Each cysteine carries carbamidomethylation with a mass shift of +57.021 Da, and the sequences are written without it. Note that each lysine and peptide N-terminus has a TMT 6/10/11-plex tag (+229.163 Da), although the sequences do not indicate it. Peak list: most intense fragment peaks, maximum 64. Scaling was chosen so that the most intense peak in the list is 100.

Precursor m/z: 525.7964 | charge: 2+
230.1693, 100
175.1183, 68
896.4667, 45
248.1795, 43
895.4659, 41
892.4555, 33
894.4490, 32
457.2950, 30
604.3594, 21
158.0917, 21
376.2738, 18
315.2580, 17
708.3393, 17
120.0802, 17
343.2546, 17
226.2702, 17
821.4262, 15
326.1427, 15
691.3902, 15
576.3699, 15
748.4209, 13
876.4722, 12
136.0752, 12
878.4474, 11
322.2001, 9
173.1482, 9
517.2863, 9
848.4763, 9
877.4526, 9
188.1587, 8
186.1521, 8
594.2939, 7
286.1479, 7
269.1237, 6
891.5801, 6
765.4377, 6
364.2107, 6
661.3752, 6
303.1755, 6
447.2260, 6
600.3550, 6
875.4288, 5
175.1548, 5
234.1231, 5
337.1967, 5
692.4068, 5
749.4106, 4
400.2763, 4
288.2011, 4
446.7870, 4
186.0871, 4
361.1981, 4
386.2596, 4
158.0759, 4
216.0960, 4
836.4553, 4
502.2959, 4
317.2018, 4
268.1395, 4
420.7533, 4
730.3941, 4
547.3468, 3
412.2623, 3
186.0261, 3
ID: LNFSGQR
Chance of being right: 0.99
PTMs: only the fixed ones | Elemental formula: C43[13C]4H76N13[15N]O13 | Precursor error: -3.6 ppm | Bonds covered: 6 of 6 | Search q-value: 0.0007 | Protein: WD repeat domain phosphoinositide-interacting protein 1 (WIPI1, Q5MNZ9) | Protein positions: 309-315 | Neutral mass: 1049.578 Da | Residues whose order the peaks leave open: none
Matched peaks: 230.17 = tag ion, 175.12 = y1, 457.30 = b2, 604.36 = b3, 158.09 = y1-17, 315.26 = a1, 708.34 = y6, 120.08 = Imm-F, 343.25 = b1, 691.39 = b4, 576.37 = a3, 748.42 = b5, 876.47 = b6, 517.29 = precursor-17^2+, 848.48 = a6, 594.29 = y5, 286.15 = y2-17, 303.18 = y2, 447.23 = y4, 730.39 = b5-18

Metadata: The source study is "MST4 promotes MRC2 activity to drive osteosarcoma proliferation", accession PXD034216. The sample comes from Homo sapiens. Sample conditions: strain: SaOS-2; material: osteosarcoma cells; tmt mix: MST4 overexpression and empty vector control, three replicates each. Proteins were digested with trypsin. The instrument in this experiment was Orbitrap Fusion; ions were fragmented by HCD.